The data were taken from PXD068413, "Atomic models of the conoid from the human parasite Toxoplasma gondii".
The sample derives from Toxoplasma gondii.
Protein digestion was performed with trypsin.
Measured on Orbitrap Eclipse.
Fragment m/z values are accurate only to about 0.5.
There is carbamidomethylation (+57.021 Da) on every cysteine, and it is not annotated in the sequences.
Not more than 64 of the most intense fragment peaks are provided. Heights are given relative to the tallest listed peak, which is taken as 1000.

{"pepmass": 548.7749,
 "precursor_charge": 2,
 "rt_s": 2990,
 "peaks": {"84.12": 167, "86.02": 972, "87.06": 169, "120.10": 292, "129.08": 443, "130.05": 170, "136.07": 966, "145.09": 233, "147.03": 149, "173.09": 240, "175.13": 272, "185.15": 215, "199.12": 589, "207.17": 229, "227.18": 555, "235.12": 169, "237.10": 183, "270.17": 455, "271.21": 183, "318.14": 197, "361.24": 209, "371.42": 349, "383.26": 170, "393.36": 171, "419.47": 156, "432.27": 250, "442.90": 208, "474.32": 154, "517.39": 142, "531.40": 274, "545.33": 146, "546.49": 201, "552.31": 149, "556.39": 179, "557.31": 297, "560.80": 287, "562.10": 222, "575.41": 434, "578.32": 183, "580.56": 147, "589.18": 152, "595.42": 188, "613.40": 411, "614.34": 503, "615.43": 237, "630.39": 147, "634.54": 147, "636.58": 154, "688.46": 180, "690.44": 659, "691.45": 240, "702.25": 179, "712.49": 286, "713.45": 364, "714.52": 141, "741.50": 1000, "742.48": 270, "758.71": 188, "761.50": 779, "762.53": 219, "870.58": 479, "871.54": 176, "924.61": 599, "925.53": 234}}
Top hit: ATYADTIWR - high
Bond coverage: 7 of 8 | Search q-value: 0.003 | From protein: Guanylate-binding protein, N-terminal domain-containing protein (TGME49_304990, A0A125YQM6) | Protein positions: 1087-1095 | Order not shown by the fragments: A1-T2
Matched peaks:
- 86.02: immonium L/I
- 136.07: immonium Y
- 761.50: y6
- 690.44: y5
- 924.61: y7
- 575.41: y4
- 175.13: y1
- 691.45: y5 M+1
- 173.09: b2
- 925.53: y7 M+1
- 145.09: a2
- 762.53: y6 M+1
- 361.24: y2
- 318.14: b3-H2O
- 474.32: y3